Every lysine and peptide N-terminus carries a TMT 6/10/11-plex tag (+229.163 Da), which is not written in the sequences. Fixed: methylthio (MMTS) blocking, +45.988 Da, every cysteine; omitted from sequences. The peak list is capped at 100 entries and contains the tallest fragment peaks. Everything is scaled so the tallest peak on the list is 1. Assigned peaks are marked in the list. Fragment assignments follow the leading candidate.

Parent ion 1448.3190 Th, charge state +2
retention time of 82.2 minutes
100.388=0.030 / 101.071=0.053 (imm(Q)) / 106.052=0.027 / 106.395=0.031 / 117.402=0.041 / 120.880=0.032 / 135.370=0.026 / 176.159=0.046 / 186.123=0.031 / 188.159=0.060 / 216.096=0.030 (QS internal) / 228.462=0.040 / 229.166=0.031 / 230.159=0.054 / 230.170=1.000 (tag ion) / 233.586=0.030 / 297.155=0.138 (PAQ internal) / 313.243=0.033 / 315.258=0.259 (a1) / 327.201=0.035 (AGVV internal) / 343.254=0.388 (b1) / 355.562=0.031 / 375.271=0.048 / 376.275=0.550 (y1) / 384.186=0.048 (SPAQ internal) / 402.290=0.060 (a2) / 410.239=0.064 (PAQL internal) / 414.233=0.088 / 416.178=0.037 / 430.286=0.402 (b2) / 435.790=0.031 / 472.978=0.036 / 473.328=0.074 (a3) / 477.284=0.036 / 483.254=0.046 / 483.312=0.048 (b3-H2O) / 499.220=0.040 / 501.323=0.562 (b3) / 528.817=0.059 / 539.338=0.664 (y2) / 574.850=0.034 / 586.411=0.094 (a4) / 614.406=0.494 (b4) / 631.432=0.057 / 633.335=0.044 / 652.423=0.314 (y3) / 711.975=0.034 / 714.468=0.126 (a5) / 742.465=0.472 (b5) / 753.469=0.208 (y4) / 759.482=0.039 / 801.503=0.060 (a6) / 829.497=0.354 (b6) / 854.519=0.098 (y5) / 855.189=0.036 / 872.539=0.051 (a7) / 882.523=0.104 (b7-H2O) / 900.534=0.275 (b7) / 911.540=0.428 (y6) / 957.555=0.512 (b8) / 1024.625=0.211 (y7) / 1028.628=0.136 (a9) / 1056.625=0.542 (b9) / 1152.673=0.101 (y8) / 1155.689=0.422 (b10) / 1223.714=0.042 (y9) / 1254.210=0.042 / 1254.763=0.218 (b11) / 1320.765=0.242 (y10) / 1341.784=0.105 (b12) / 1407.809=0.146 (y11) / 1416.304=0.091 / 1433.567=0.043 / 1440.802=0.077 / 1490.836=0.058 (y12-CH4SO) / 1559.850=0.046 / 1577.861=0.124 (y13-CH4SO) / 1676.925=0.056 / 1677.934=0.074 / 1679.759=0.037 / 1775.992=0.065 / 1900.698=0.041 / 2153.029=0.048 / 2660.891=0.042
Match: ISALQSAGVVVSM[Oxidation]SPAQLGTTIYK, very high
Modifications: oxidation on M13
Explained intensity: 85%
Bond coverage: 23 of 23
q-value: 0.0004
Protein: Succinate--CoA ligase [ADP/GDP-forming] subunit alpha, mitochondrial (SUCLG1, A0A5F9D3I3)
Position in protein: 315-338
Observed mass: 2894.623 Da

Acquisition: Organism(s): Oryctolagus cuniculus. Conditions of this sample: strain: New Zealand White; material: left ventricular myocardium; tmt channels: daunorubicin-treated and saline control, 3 animals each. The proteins were cleaved with trypsin. Fragmentation by HCD; spectra measured on Q Exactive.